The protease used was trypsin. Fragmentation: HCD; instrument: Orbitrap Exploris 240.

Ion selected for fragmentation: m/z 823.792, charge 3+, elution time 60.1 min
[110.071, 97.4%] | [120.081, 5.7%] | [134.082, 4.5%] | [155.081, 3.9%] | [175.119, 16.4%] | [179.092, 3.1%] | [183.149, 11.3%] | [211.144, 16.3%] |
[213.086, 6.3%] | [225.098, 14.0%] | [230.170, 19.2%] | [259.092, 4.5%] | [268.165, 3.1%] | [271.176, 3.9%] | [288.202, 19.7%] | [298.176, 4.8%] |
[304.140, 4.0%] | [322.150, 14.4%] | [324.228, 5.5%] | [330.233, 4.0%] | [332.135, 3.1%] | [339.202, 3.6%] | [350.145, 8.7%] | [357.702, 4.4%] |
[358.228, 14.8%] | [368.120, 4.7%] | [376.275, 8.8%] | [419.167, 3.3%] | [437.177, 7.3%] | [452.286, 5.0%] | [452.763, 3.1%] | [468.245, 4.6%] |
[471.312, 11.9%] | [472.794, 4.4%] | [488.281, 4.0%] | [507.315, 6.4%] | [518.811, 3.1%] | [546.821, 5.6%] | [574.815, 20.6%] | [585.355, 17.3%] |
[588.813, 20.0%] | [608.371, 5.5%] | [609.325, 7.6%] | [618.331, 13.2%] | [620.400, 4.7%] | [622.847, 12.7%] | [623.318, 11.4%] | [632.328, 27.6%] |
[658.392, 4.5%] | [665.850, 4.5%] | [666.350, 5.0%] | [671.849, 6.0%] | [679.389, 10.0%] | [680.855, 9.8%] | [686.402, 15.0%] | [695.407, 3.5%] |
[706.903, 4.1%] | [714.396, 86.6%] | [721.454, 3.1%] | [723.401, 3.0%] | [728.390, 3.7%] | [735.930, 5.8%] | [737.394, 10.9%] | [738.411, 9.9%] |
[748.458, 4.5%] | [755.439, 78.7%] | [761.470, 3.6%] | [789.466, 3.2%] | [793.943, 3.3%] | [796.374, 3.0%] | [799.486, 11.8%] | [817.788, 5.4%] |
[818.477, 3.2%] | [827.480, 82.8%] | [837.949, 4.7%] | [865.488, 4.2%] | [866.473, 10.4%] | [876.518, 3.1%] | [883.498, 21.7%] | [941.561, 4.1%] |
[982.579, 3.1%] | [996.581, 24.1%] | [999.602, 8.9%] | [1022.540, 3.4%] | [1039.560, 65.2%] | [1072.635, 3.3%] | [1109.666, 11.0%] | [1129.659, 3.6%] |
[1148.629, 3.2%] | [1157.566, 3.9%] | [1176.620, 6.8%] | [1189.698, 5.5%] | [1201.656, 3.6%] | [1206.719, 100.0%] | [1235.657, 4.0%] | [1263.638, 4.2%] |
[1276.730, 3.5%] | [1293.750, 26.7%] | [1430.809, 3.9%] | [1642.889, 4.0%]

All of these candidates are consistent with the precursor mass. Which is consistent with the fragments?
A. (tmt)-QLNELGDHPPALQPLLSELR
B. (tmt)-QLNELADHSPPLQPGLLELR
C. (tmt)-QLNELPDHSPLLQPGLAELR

Result: C, (tmt)-QLNELPDHSPLLQPGLAELR. Matched b and y ions per candidate: 10 for A, 8 for B and 24 for C.

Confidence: firm
Interpreted peaks: 110.071 [Imm-H]; 155.081 [int. PG]; 175.119 [y_1+]; 183.149 [int. LP-CO]; 211.144 [int. LP]; 213.086 [int. PD]; 225.098 [int. HS]; 230.170 [whole tag]; 268.165 [int. PGL]; 271.176 [y_2-NH3+]; 288.202 [y_2+]; 298.176 [int. SPL]; 304.140 [int. HSP-H2O]; 322.150 [int. HSP]; 324.228 [int. PLL]; 330.233 [a_1+]; 339.202 [int. LQP]; 350.145 [int. PDH]; 358.228 [b_1+]; 437.177 [int. PDHS]; 452.286 [int. PLLQ]; 468.245 [int. PGLAE]; 471.312 [b_2+]; 488.281 [y_4+]; 546.821 [y_10-NH3++]; 585.355 [b_3+]; 588.813 [b_8++]; 623.318 [b_9-H2O++]; 632.328 [b_9++]; 658.392 [y_6+]; 671.849 [b_10-H2O++]; 680.855 [b_10++]; 686.402 [a_4+]; 706.903 [y_13-H2O++]; 714.396 [b_4+]; 728.390 [b_11-H2O++]; 737.394 [b_11++]; 738.411 [y_7-NH3+]; 755.439 [y_7+]; 793.943 [b_12++]; 799.486 [a_5+]; 817.788 [prec-H2O+++]; 827.480 [b_5+]; 865.488 [y_8-H2O+]; 866.473 [y_8-NH3+]; 883.498 [y_8+]; 996.581 [y_9+]; 1022.540 [b_7-NH3+]; 1039.560 [b_7+]; 1109.666 [y_10+]; 1148.629 [a_8+]; 1176.620 [b_8+]; 1189.698 [y_11-NH3+]; 1206.719 [y_11+]; 1276.730 [y_12-NH3+]; 1293.750 [y_12+]; 1430.809 [y_13+]; 1642.889 [y_15+]